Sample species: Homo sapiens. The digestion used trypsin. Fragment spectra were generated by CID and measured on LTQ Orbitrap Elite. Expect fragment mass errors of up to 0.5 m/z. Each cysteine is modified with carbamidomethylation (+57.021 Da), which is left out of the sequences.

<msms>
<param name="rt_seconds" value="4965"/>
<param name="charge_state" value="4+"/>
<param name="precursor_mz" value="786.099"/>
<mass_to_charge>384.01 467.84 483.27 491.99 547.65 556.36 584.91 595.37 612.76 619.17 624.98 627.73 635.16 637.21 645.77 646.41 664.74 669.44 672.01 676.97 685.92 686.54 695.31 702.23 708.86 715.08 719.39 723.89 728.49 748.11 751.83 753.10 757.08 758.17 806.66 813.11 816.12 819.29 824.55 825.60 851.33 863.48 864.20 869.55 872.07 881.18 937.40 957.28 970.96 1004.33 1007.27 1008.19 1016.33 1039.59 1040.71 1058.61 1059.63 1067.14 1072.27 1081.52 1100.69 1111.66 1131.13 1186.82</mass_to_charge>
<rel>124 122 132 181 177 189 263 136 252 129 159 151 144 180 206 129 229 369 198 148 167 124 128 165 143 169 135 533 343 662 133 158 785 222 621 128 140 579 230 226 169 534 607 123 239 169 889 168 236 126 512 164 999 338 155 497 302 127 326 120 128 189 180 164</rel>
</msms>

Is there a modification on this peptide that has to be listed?
No modification to report.

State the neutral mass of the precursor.
Neutral mass: 3140.367 Da; formula: (m/z − 1.00728) × 4.

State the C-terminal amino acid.
It is lysine (K).

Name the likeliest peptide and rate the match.
TLHMWPDTEGTFNVECLTTDHYTGGMK
Confidence in the match: high

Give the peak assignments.
1016.33 y18++ or b17++, 937.40 y16++, 757.08 y13++, 806.66 y14++, 863.48 y15++, 669.44 b5+, 584.91 b10++, 1111.66 b9+, 491.99 b8++, 1131.13 y20++, 708.86 b12++, 483.27 b4+, 1067.14 b18++